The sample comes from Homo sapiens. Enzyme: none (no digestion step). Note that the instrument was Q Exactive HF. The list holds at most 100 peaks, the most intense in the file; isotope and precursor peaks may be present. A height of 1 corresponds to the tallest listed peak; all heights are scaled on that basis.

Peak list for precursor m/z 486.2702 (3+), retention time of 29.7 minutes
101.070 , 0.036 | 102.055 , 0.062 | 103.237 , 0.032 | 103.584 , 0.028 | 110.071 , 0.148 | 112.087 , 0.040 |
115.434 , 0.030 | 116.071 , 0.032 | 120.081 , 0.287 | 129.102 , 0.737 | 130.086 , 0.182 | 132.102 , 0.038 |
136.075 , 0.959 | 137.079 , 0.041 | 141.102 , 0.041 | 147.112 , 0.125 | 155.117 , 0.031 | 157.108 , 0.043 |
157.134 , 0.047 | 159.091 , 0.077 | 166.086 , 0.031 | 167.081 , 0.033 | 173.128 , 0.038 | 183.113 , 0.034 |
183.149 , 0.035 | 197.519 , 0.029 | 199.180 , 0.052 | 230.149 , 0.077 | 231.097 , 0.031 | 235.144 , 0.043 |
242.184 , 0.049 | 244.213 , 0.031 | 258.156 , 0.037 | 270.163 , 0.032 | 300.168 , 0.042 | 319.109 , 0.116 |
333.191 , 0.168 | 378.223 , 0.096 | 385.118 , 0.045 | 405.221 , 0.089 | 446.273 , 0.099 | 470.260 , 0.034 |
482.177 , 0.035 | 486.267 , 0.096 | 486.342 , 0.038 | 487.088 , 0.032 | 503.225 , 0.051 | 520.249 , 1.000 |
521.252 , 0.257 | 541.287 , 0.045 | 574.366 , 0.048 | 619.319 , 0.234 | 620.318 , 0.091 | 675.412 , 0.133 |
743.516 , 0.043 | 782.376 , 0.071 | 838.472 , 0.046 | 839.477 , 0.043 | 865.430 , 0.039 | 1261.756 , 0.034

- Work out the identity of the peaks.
  R-NH3 immonium (112.087); F immonium (120.081); y1-H2O (129.102); y1-NH3 (130.086); Y immonium (136.075); Y immonium isotope (137.079); y1 (147.112); W immonium (159.091); int(TK) (230.149); int(KL) (242.184); b2 (258.156); int(LW) (300.168); y2 (333.191); b3 (405.221); y3 (446.273); precursor+++ (486.267); b4-NH3 (503.225); b4 (520.249); b4 isotope (521.252); y4 (574.366); b5 (619.319); b5 isotope (620.318); y5 (675.412); b6 (782.376); y6 (838.472); y6 isotope (839.477); b7-H2O (865.430)

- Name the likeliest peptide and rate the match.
  RTFDVYTKLWK
Certainty: 99%

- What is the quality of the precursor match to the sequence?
  That is an error of +0.9 ppm, since the calculated m/z is 486.2698.

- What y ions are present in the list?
  y1, y2, y3, y4, y5 and y6.

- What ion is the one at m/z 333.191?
  m/z 333.191 is assigned as y2, that is, the last 2 residues (WK), charge 1+.